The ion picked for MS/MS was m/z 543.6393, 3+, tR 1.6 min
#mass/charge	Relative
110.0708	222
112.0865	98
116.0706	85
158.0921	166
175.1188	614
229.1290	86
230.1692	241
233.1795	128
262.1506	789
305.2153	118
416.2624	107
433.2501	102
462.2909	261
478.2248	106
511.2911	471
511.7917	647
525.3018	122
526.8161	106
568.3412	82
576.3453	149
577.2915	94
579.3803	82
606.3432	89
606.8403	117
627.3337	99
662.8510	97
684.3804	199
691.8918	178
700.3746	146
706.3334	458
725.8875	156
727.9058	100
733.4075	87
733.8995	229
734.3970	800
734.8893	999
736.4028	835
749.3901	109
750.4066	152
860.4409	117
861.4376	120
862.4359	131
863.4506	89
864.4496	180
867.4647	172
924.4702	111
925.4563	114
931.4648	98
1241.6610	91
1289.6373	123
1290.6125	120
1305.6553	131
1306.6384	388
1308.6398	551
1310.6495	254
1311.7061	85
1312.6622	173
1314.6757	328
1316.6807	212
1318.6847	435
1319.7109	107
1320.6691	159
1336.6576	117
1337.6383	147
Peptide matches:
1. (tmtpro)-AK(tmtpro)DEVSESR - 0.99
Precursor error: -4.0 ppm; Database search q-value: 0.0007; Species: Homo sapiens
Annotated peaks:
y1: 175.1188
y2: 262.1506
y4: 478.2248
y5: 577.2915
y6: 706.3334
y8²⁺: 627.3337
b3²⁺: 462.2909
b4²⁺: 526.8161
b5²⁺: 576.3453
b7²⁺: 684.3804
b8²⁺: 727.9058
y1-NH3: 158.0921
imm. R-NH3: 112.0865
whole tag: 305.2153

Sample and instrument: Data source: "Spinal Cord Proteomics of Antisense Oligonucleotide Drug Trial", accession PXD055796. The sample analysed here came from Homo sapiens. Recorded for this sample: run type: fraction series; material: spinal cord tissue; extract: high-pH reversed-phase peptide fraction; fraction: 62. Proteins were digested with trypsin. Instrument = Orbitrap Astral; fragmentation = HCD.